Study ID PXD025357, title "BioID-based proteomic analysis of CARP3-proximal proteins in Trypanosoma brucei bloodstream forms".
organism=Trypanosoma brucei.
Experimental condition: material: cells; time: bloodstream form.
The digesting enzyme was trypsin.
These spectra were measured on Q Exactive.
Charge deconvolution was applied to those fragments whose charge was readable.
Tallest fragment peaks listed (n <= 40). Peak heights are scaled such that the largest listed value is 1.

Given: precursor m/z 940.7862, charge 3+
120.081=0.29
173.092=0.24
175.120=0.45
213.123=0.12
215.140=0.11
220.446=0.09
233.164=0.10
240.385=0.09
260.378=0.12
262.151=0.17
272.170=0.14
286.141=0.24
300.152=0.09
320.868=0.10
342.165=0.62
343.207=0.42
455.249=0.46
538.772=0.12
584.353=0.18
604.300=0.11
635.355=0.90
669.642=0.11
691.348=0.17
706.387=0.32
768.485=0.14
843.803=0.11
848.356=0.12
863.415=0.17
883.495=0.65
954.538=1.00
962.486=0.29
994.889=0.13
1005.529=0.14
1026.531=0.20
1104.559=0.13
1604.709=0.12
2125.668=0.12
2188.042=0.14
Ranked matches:
1. AVDLGMNM[+15.9949]ITDVGC[+57.0215]EMIADALLQAPR (low, 40%)
2. AVDLGM[+15.9949]NMITDVGC[+57.0215]EMIADALLQAPR (low, 40%)
3. AVDLGMNMITDVGC[+57.0215]EM[+15.9949]IADALLQAPR (very low, 5%)
Identified fragments (best match):
120.081=0.29 "unknown"
173.092=0.24 "unknown"
175.120=0.45 "y(1)"
213.123=0.12 "unknown"
215.140=0.11 "unknown"
220.446=0.09 "unknown"
233.164=0.10 "unknown"
240.385=0.09 "unknown"
260.378=0.12 "unknown"
262.151=0.17 "unknown"
272.170=0.14 "y(2)"
286.141=0.24 "b(3)"
300.152=0.09 "unknown"
320.868=0.10 "unknown"
342.165=0.62 "unknown"
343.207=0.42 "y(3)"
455.249=0.46 "unknown"
538.772=0.12 "unknown"
584.353=0.18 "y(5)"
604.300=0.11 "unknown"
635.355=0.90 "unknown"
669.642=0.11 "unknown"
691.348=0.17 "unknown"
706.387=0.32 "unknown"
768.485=0.14 "y(7)"
843.803=0.11 "unknown"
848.356=0.12 "b(8)"
863.415=0.17 "unknown"
883.495=0.65 "y(8)"
954.538=1.00 "y(9)"
962.486=0.29 "unknown"
994.889=0.13 "unknown"
1005.529=0.14 "unknown"
1026.531=0.20 "unknown"
1104.559=0.13 "unknown"
1604.709=0.12 "unknown"
2125.668=0.12 "unknown"
2188.042=0.14 "unknown"